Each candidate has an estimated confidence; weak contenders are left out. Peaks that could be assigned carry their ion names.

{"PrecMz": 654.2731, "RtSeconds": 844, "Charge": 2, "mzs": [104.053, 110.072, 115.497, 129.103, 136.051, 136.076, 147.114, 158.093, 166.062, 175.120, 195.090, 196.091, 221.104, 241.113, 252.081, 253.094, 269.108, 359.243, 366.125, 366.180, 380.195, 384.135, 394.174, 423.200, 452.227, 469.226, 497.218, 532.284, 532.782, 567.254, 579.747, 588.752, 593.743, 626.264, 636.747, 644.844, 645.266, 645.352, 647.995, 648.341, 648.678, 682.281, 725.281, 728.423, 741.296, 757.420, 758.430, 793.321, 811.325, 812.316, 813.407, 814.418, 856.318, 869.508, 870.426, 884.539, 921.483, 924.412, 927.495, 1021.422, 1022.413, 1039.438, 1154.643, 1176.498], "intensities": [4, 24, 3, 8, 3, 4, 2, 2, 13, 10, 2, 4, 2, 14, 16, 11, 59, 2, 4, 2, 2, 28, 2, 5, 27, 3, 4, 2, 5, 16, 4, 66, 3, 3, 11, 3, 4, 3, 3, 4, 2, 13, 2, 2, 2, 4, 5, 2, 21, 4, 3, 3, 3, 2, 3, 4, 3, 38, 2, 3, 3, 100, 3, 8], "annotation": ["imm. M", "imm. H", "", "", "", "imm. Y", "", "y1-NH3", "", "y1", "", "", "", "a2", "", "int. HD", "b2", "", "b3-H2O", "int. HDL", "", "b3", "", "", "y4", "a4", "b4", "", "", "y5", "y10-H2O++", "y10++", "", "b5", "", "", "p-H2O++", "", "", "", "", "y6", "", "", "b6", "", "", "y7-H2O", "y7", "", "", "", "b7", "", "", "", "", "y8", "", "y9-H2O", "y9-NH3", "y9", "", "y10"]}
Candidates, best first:
* MHDLEDN[Deamidated]GYGR (prob. 99%)
PTMs: deamidation on N7 | Precursor error: +5.2 ppm | Share of listed intensity explained: 77% | Cleavages seen: 8 of 10 | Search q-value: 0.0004 | Protein match: F420-dependent formate dehydrogenase 1 subunit beta (fdhB1, Q6LXQ2) | Residues: 172-182 | Measured neutral mass: 1306.532 Da | Stretches of unproven order: G8-G10

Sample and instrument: The study covers Nitratidesulfovibrio vulgaris str. Hildenborough and Methanococcus maripaludis S2. Sample conditions: material: whole cells; medium: CCMA medium, anaerobic, 37 °C; time: stationary phase. Peptides were generated by digestion with trypsin. Fragment spectra were generated by HCD and measured on Orbitrap Exploris 480.